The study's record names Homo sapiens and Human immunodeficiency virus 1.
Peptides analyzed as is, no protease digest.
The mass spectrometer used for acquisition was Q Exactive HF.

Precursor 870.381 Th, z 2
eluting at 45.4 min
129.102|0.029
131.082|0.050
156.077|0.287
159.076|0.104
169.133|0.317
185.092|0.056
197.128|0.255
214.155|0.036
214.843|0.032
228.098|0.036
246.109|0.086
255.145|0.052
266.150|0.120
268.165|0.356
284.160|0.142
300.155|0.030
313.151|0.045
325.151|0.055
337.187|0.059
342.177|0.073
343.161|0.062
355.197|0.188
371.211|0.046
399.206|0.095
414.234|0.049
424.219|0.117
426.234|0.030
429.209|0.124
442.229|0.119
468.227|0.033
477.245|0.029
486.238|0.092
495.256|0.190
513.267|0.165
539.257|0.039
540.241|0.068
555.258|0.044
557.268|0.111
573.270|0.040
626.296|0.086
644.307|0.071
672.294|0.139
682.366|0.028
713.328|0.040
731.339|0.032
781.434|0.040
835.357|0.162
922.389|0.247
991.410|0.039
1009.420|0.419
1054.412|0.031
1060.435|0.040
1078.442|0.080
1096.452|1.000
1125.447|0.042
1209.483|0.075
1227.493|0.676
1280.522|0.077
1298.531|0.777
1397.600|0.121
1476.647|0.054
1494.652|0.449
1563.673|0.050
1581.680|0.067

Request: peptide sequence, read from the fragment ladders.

At charge 2+, a precursor m/z of 870.381 gives a neutral mass of 1738.747 Da.

For the y series, read from the C-terminus and start from water plus a proton (19.018):
y1 156.077: +137.059 = H
y2 255.145: +99.068 = V
y3 342.177: +87.032 = S
y4 429.209: +87.032 = S
y5 557.268: +128.059 = Q
y6 672.294: +115.026 = D
y7 835.357: +163.063 = Y
y8 922.389: +87.032 = S
y9 1009.420: +87.031 = S
y10 1096.452: +87.032 = S
y11 1227.493: +131.041 = M
y12 1298.531: +71.038 = A
y13 1397.600: +99.069 = V
y14 1494.652: +97.052 = P
y15 1581.680: +87.028 = S
Difference between MH+ and the last y ion: 158.07 = a gap that fits A + S, or G + T (order open)

Beginning at a proton (1.007), read the b ions from the N-terminus:
b2 159.076: +158.069 = a gap that fits A + S, or G + T (order open)
b3 246.109: +87.033 = S
b4 343.161: +97.052 = P
b5 442.229: +99.068 = V
b6 513.267: +71.038 = A
b7 644.307: +131.040 = M
b8 731.339: +87.032 = S

Putting the steps together: <gap 158.069>SPVAMSSSYDQSSVH. This is not a full sequence.

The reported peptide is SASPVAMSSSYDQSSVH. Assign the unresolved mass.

158.069 = SA (calculated 158.069)
Peptide mass: 1738.747 Da (calculated).

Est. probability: 99%
Fragment ions: a2 = 131.082, y1 = 156.077, b2 = 159.076, int. PV-CO = 169.133, int. SP = 185.092, int. PV = 197.128, b3-H2O = 228.098, b3 = 246.109, y2 = 255.145, int. SPV-H2O = 266.150, int. PVA = 268.165, int. SPV = 284.160, b4-H2O = 325.151, y3 = 342.177, b4 = 343.161, int. ASPV = 355.197, int. PVAM = 399.206, a5 = 414.234, b5-H2O = 424.219, y4 = 429.209, b5 = 442.229, int. PVAMS = 486.238, b6-H2O = 495.256, b6 = 513.267, y5-H2O = 539.257, y5-NH3 = 540.241, y5 = 557.268, int. PVAMSS = 573.270, b7-H2O = 626.296, b7 = 644.307, y6 = 672.294, b8-H2O = 713.328, b8 = 731.339, y7 = 835.357, y8 = 922.389, y9-H2O = 991.410, y9 = 1009.420, y10-H2O = 1078.442, y10 = 1096.452, y11-H2O = 1209.483, y11 = 1227.493, y12-H2O = 1280.522, y12 = 1298.531, y13 = 1397.600, y14-H2O = 1476.647, y14 = 1494.652, y15-H2O = 1563.673, y15 = 1581.680